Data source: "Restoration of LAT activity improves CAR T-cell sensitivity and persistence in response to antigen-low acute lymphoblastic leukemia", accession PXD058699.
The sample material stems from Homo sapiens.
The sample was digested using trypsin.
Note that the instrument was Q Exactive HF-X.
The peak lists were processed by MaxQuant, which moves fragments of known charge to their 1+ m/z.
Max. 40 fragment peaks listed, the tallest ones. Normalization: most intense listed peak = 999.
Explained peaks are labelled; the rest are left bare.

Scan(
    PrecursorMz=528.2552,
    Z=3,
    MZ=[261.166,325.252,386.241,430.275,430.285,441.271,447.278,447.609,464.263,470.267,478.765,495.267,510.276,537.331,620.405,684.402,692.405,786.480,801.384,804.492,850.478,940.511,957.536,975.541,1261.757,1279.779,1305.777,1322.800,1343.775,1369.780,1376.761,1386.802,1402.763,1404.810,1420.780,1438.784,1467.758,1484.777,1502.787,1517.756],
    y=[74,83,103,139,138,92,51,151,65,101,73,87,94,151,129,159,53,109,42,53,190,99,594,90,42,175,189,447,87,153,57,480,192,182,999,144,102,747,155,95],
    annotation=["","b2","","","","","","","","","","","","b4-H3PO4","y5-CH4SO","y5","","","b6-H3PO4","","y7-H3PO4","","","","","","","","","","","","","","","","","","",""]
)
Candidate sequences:
1. R[+6.0201]R[+6.0201]ET[+79.9663]PS[+79.9663]PR[+6.0201]PM[+15.9949]R[+6.0201], 80%